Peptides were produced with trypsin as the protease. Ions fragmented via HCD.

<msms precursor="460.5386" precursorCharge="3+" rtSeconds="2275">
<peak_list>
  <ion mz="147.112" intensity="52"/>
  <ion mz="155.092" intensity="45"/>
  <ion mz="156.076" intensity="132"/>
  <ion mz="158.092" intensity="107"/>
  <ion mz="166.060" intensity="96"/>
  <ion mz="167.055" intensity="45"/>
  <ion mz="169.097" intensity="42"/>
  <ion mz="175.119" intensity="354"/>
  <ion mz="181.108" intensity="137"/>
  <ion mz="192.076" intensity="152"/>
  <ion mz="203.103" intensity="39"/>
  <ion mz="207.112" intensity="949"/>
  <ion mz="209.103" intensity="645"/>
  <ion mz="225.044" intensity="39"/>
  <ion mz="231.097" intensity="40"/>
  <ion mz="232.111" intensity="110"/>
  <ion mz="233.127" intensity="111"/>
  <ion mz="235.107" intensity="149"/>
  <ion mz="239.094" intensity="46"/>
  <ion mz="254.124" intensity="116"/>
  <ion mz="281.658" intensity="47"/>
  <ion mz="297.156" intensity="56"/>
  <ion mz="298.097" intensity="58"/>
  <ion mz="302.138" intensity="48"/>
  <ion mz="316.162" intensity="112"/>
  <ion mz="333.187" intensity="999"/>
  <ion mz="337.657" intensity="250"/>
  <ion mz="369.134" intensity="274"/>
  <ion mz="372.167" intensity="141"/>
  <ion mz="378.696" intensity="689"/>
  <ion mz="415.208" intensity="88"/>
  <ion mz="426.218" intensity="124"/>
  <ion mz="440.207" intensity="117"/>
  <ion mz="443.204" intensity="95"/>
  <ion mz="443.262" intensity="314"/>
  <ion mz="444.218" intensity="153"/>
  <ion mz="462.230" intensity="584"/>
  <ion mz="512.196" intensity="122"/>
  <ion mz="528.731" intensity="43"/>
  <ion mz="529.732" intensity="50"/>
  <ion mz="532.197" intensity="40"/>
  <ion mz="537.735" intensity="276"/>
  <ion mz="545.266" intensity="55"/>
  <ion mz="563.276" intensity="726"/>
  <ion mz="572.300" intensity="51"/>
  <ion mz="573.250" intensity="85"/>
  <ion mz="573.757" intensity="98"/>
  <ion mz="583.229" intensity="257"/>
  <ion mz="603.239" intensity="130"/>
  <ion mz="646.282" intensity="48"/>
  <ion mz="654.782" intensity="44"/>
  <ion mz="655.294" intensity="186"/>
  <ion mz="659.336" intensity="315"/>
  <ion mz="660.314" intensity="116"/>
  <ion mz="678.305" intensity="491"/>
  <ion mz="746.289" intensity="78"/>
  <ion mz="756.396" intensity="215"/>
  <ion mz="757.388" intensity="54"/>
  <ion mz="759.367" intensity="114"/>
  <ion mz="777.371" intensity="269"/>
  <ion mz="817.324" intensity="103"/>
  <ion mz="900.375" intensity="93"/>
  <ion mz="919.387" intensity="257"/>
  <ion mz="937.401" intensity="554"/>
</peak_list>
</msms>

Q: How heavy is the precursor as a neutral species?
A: The expression (m/z − 1.00728) × 3 evaluates to 1378.594 Da.

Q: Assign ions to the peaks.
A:
mz,ion
158.092,y1-NH3+
175.119,y1+
181.108,int. AH-CO
203.103,int. TE-CO
207.112,a2+
209.103,int. AH
231.097,int. TE
235.107,b2+
298.097,int. HC(+57.02)
316.162,y3-NH3+
333.187,y3+
369.134,int. AHC(+57.02)
372.167,int. YAH
415.208,a4+
443.204,b4+
444.218,y4-H2O+
462.230,y4+
528.731,y9-H2O++
532.197,int. YAHC(+57.02)
537.735,y9++
545.266,y5-H2O+
563.276,y5+
573.250,y10++
603.239,b5+
654.782,y11++
678.305,y6+
759.367,y7-H2O+
777.371,y7+
817.324,b7+
919.387,y8-H2O+
937.401,y8+

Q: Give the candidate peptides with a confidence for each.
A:
1. AYAHC(+57.02)VDTEGTR	near certain

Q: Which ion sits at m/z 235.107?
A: m/z 235.107 = b2+; the first 2 residues (AY), charge 1+.

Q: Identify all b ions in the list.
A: b2, b4, b5 and b7.